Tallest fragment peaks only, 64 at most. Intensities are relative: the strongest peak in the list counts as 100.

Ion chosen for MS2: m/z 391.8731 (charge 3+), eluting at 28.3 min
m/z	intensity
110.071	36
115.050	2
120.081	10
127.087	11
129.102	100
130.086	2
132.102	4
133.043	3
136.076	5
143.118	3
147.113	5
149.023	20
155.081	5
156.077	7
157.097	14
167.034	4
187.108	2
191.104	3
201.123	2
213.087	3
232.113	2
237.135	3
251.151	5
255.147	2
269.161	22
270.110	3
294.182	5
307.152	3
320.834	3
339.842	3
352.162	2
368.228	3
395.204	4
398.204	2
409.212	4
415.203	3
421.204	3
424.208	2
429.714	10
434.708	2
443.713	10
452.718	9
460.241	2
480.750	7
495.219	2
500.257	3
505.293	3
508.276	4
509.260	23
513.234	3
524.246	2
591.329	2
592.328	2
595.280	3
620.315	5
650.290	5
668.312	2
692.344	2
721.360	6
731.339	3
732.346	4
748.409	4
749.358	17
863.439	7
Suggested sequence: GVGPDKDHVHL - 99%
Mass error: +3.1 ppm
Share of listed intensity explained: 59%
Bonds covered: 9 of 10
Peptide ends: one end was not made by the enzyme
Order taken from the database: G1-V2
Labelled peaks: 129.102 a2+, 110.071 imm H, 509.260 y9++, 269.161 y2+, 157.097 b2+, 127.087 internal-GP-CO, 480.750 y8++, 863.439 y7+, 251.151 y2-H2O+, 155.081 internal-GP, 620.315 y5+, 748.409 y6+, 132.102 y1+, 270.110 internal-GPD, 500.257 y9-H2O++, 368.228 y3+, 505.293 y4+, 339.842 y9+++, 237.135 internal-HV, 320.834 y8+++, 213.087 internal-PD, 352.162 internal-DHV, 398.204 internal-GPDK

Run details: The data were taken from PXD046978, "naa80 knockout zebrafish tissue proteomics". The analysed material came from Danio rerio. Experimental condition: material: gut; genotype: wild type. Enzyme: trypsin. Data were collected with HCD fragmentation on Orbitrap Exploris 480.